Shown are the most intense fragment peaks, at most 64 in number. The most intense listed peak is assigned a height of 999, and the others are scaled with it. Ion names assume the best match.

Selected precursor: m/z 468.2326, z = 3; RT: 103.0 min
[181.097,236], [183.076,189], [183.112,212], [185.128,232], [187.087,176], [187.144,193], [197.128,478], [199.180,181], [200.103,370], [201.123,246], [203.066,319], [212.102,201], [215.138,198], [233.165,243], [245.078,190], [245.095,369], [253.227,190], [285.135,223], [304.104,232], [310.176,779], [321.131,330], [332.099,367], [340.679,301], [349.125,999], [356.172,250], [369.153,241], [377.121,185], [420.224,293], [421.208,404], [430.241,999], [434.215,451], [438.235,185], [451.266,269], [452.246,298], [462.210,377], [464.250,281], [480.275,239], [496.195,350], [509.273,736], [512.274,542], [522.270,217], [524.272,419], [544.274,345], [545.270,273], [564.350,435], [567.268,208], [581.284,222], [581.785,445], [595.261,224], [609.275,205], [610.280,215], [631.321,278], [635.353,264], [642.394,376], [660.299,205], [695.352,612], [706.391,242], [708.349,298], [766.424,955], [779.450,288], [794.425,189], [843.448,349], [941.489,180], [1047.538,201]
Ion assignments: 522.27 = y4, 635.35 = y5, 706.39 = y6, 843.45 = y7, 544.27 = y9^2+, 203.07 = b2, 642.39 = y6-CH4SO, 779.45 = y7-CH4SO, 512.27 = y9-CH4SO^2+
Interpretation: SDIPM[+15.9949]HALSM[+15.9949]LR - probable, 90%
Elemental formula: C58H99N17O19S2
Theoretical neutral mass: 1401.6745 Da
Precursor error: +1.1 ppm
Explained intensity: 14%
Bond coverage: 6 of 11
Protein match: Aconitate hydratase B (acn, Q8KEY9)
Taxon: Chlorobaculum tepidum
Measured neutral mass: 1401.676 Da

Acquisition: This one is from Chlorobaculum tepidum TLS. Experimental condition: material: whole cell lysate; time: 40 hours post incubation. The proteins underwent trypsin digestion. The peptide ions were fragmented by HCD.